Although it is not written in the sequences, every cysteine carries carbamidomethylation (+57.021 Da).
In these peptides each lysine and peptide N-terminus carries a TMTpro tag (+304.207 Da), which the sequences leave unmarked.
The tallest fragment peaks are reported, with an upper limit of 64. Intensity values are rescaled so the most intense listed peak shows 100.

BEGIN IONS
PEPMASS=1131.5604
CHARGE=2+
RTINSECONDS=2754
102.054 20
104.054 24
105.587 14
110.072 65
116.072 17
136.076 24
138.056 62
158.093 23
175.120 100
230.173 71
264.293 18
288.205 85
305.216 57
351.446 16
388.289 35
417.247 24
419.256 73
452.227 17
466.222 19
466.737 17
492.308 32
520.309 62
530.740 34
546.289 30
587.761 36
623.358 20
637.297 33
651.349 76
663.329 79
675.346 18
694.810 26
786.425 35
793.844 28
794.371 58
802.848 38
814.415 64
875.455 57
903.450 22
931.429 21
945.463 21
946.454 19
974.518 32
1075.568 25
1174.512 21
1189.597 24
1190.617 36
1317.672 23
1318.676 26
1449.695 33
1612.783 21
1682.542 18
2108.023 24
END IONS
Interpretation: NTMYMQNTVSLEEELR, confident
Modifications: only the fixed ones
Molecular formula: C89[13C]7H157N23[15N]2O33S2
Theoretical neutral mass: 2261.0993 Da
Bonds covered: 14 of 15
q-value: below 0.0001
Order not fixed by the main ion series: S10-L11
Fragment matches: y1 175.120, y2 288.205, b3 651.349, b1 419.256, b4 814.415, b2 520.309, tag ion 305.216, y7 875.455, y8 974.518, a2 492.308, y4 546.289, y11 isotope 1318.676, y9 1075.568, y3 417.247, M immonium 104.054, Y immonium 136.076, y10 1189.597, y11 1317.672, y1-NH3 158.093, b5 945.463, E immonium 102.054, a3 623.358, y5 675.346

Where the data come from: Sampled organism(s): Mus musculus. The protease used was trypsin. Recorded on Orbitrap Fusion Lumos.